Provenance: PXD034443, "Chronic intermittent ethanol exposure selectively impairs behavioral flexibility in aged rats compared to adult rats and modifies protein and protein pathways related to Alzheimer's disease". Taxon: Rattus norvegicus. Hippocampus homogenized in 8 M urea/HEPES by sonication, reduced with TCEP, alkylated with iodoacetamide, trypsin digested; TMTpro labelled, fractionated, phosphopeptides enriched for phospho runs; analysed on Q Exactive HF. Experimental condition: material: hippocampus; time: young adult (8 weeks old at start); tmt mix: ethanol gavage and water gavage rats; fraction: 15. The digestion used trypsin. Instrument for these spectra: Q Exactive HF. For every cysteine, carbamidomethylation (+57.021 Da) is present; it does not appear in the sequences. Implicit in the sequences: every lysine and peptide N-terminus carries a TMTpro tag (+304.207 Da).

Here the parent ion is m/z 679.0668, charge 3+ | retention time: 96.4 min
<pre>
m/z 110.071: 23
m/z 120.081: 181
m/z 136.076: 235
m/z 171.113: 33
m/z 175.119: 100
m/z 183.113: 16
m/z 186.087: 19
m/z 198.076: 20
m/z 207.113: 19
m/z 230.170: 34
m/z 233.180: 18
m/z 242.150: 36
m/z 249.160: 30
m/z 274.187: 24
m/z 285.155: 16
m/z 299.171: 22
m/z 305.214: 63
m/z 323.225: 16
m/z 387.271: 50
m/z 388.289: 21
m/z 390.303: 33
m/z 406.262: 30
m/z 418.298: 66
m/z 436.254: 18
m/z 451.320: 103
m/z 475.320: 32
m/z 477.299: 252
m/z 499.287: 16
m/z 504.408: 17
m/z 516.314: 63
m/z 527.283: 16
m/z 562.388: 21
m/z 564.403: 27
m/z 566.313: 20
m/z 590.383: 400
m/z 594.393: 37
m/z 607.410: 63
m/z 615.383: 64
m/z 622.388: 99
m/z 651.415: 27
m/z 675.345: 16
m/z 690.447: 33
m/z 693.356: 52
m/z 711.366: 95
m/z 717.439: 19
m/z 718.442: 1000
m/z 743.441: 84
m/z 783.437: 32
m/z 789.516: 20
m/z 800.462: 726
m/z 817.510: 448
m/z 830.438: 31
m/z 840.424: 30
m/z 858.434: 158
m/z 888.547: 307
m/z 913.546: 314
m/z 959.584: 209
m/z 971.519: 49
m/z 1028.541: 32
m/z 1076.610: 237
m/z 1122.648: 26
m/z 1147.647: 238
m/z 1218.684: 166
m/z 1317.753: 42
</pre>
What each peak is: 175.119 -> y1, 274.187 -> y2, 387.271 -> y3, 516.314 -> y4, 615.383 -> y5, 743.441 -> y6, 800.462 -> y7, 913.546 -> y8, 1076.610 -> y9, 1147.647 -> y10, 1218.684 -> y11, 1317.753 -> y12, 406.262 -> b1, 477.299 -> b2, 590.383 -> b3, 718.442 -> b4, 817.510 -> b5, 888.547 -> b6, 959.584 -> b7, 1122.648 -> b8, 499.287 -> y4-NH3, 783.437 -> y7-NH3, 562.388 -> a3, 690.447 -> a4, 789.516 -> a5, 171.113 -> int VA, 186.087 -> int GQ, 242.150 -> int LQ, 285.155 -> int GQV, 299.171 -> int QVA, 136.076 -> immonium Y, 305.214 -> tag ion
Peptide candidates:
1. TALQVAAYLGQVELVR, 99%
Modified residues: only the fixed ones
Mass error: -0.6 ppm
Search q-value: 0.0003
Neutral mass: 2034.179 Da